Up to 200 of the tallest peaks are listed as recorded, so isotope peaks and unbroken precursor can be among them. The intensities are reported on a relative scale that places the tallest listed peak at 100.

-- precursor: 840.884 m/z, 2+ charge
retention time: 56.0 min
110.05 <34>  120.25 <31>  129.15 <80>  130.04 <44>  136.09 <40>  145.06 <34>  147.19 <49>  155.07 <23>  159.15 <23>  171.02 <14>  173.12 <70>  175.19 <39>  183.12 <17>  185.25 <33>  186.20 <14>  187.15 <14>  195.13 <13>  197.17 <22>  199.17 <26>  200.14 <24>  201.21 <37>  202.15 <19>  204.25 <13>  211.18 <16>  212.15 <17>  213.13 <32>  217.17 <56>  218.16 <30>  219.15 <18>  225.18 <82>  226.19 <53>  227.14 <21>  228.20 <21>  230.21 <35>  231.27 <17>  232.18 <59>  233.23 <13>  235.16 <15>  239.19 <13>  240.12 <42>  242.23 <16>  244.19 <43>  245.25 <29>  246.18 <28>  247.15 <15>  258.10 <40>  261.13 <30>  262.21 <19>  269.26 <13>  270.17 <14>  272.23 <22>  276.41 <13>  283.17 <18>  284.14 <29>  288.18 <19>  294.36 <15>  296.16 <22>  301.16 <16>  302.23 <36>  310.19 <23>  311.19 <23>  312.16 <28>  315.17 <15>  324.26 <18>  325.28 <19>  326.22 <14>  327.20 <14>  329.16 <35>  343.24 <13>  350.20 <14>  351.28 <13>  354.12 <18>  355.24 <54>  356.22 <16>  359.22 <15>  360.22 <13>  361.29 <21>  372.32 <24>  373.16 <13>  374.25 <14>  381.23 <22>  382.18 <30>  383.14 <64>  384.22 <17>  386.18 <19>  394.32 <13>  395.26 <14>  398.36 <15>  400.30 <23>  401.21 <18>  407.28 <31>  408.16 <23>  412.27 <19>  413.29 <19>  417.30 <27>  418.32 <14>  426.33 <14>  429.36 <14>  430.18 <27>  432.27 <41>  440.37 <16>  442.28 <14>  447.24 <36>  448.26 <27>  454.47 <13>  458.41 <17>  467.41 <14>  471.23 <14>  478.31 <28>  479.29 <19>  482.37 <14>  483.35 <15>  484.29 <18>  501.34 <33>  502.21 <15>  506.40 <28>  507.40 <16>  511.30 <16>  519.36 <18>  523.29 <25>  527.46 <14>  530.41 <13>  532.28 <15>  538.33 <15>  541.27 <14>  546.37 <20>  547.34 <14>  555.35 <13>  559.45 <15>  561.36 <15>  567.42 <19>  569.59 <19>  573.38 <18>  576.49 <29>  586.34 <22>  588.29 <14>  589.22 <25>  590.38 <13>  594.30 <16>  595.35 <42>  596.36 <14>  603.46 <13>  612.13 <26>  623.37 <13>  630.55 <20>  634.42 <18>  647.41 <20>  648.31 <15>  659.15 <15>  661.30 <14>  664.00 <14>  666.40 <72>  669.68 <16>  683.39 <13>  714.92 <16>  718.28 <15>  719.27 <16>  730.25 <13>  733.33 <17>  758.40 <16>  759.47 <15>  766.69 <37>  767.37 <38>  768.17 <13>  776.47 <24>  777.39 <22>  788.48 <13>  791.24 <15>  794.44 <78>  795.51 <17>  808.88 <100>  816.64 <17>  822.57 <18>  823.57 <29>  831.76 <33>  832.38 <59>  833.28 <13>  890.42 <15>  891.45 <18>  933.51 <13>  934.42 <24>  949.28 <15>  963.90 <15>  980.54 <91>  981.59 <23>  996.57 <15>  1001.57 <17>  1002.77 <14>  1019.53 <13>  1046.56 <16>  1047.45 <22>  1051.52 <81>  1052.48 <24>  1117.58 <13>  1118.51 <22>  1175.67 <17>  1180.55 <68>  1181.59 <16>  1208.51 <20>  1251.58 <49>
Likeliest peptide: TAEQAEAWQAYAEGR
Probability correct: 99%
Share of listed intensity explained: 23%; Cleavages seen: 13 of 14; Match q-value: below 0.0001; Observed mass: 1679.753 Da; Order not fixed by the main ion series: T1-A2
Peaks accounted for:
y1 +R: 175.19
y2 +G: 232.18
y3 +E: 361.29
y4 +A: 432.27
y5 +Y: 595.35
y6 +A: 666.40
y7 +Q: 794.44
y8 +W: 980.54
y9 +A: 1051.52
y10 +E: 1180.55
y11 +A: 1251.58
b2 +TA: 173.12
b3 +E: 302.23
b4 +Q: 430.18
b5 +A: 501.34
y3-18: 343.24
b3-18: 284.14
b4-18: 412.27
b4-17: 413.29
b5-17: 484.29
b7-18: 683.39
a2: 145.06
prec-18^2+: 831.76
imm Y: 136.09
imm W: 159.15
y5 isotope: 596.36
y7 isotope: 795.51
y8 isotope: 981.59
y9 isotope: 1052.48
y10 isotope: 1181.59

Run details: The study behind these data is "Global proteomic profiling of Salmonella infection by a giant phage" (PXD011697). Experimental condition: organism: Salmonella enterica serovar Typhimurium; material: cells; medium: M9CA medium with glucose. enzyme=trypsin. The instrument in this experiment was Orbitrap Fusion Lumos. Fragment tolerance: 0.5 m/z.